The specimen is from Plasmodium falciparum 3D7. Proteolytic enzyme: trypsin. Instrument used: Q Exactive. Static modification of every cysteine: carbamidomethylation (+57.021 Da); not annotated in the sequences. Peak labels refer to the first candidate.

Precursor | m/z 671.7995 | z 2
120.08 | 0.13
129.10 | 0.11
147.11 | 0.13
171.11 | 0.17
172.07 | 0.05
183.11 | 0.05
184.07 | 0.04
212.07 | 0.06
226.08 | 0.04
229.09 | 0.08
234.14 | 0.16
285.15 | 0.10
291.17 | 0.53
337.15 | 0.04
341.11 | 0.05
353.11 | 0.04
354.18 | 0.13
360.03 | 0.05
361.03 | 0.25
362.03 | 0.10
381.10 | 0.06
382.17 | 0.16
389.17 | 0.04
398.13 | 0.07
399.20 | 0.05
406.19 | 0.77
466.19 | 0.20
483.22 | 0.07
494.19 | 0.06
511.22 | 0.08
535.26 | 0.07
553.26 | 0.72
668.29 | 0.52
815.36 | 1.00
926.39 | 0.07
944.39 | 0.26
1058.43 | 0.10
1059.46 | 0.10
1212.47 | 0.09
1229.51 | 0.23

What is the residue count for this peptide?
A total of 12 residues.

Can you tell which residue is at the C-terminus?
Lysine, i.e. K.

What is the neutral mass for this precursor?
1341.584 Da, from (m/z − 1.00728) × 2.

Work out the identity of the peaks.
147.11	y(1)
234.14	y(2)
291.17	y(3)
406.19	y(4)
553.26	y(5)
668.29	y(6)
815.36	y(7)
944.39	y(8)
1058.43	y(9)
1229.51	y(11)
171.11	b(2)
285.15	b(3)
399.20	b(4)
129.10	y(1)-H2O
389.17	y(4)-NH3
535.26	y(5)-H2O
926.39	y(8)-H2O
1212.47	y(11)-NH3
382.17	b(4)-NH3
511.22	b(5)-NH3
172.07	internal GN
229.09	internal NN
120.08	Imm-F

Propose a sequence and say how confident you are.
IGNNEFDFN[+0.9840]GSK
Reliability: confident
Could also be: none close

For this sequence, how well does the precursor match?
Referenced to the computed m/z of 671.7991, the error is +0.5 ppm.

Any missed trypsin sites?
No, none.

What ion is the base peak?
The identity of the m/z 815.36 peak is y(7): the last 7 residues (FDFNGSK), charge 1+.

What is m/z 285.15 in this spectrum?
The peak at m/z 285.15 belongs to b(3), i.e. the first 3 residues (IGN), charge 1+.